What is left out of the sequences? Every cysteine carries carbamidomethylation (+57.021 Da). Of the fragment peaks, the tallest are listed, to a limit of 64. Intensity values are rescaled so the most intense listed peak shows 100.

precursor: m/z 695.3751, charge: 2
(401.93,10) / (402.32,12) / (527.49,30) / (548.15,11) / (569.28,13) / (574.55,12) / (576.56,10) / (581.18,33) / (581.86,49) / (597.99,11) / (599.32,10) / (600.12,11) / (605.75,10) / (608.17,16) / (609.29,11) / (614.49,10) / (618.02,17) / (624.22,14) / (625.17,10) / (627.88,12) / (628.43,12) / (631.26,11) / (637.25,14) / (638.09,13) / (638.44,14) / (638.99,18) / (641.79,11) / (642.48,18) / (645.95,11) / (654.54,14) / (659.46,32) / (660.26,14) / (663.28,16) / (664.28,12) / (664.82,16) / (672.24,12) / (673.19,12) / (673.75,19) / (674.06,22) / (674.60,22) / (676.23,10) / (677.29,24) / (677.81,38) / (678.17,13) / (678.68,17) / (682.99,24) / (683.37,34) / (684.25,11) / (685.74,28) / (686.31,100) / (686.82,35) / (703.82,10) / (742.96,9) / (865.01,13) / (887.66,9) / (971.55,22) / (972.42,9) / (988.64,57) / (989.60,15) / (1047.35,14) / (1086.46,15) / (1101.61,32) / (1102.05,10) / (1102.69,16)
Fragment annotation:
mz,ion
686.31,parent-H2O^2+
988.64,y10
1101.61,y11
527.49,y5
642.48,y6
989.60,y10 13C
402.32,b3
574.55,b5
887.66,y9
Peptide candidates:
1. CKITASSDLAPVK (confidence 0.99)
Mods: only the fixed ones | Chemical formula: C59H104N16O20S | Theoretical neutral mass: 1388.7334 Da | Error: +1.7 ppm | Share of listed intensity explained: 24% | Bond coverage: 6 of 12 | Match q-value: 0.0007 | Order taken from the database: C1-K2, L9-K13

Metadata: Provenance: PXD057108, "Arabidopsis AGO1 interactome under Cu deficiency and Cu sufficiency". Sample origin: Arabidopsis thaliana. The sample: strain: Col-0; material: seedlings; time: 12 days growth; extract: Strep-Tactin affinity purification of TST-AGO1 complexes. The digesting enzyme was trypsin. The fragmentation method was CID, and the measurements were made on Orbitrap Fusion. Fragments were measured at unit resolution, so match them within 0.5 m/z.